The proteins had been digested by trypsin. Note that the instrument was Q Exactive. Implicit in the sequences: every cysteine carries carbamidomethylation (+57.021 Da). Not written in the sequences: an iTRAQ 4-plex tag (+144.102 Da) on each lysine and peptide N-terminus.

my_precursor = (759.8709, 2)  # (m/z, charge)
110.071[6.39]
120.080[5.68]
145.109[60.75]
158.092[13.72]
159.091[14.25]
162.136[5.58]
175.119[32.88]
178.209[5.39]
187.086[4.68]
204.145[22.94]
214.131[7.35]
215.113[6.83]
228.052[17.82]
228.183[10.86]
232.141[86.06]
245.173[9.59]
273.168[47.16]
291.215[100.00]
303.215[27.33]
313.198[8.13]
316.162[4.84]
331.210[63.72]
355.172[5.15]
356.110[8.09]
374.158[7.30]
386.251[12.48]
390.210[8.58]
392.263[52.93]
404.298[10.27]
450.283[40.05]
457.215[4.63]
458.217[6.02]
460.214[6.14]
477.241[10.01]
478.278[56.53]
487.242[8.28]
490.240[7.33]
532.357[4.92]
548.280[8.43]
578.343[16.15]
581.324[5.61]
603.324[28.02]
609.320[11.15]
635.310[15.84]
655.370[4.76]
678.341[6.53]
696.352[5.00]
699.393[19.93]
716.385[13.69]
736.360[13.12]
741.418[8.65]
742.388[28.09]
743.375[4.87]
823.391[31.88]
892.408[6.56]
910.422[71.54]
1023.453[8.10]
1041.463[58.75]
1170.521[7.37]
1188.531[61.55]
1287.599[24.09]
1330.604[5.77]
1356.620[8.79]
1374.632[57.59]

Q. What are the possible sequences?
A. SVFMSSTSASGTGR (confident, 99%)

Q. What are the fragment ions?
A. 120.080 = immonium F | 145.109 = tag ion | 158.092 = y1-NH3 | 175.119 = y1 | 204.145 = a1 | 214.131 = y2-H2O | 215.113 = y2-NH3 | 232.141 = b1 | 303.215 = a2 | 313.198 = b2-H2O | 316.162 = y3-NH3 | 331.210 = b2 | 390.210 = y4 | 450.283 = a3 | 460.214 = y5-NH3 | 477.241 = y5 | 478.278 = b3 | 548.280 = y6 | 581.324 = a4 | 609.320 = b4 | 635.310 = y7 | 678.341 = b5-H2O | 696.352 = b5 | 736.360 = y8 | 823.391 = y9 | 892.408 = y10-H2O | 910.422 = y10 | 1023.453 = y11-H2O | 1041.463 = y11 | 1170.521 = y12-H2O | 1188.531 = y12 | 1287.599 = b12

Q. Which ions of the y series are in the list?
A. y1, y4, y5, y6, y7, y8, y9, y10, y11 and y12.

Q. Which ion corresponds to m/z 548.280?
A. The ion y6 accounts for m/z 548.280: the last 6 residues (ASGTGR), charge 1+.

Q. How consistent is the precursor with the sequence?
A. The m/z should be 759.8706 in theory, so the error is +0.4 ppm.

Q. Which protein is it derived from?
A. E3 UFM1-protein ligase 1 (Ufl1, Q8CCJ3), residues 519 to 532.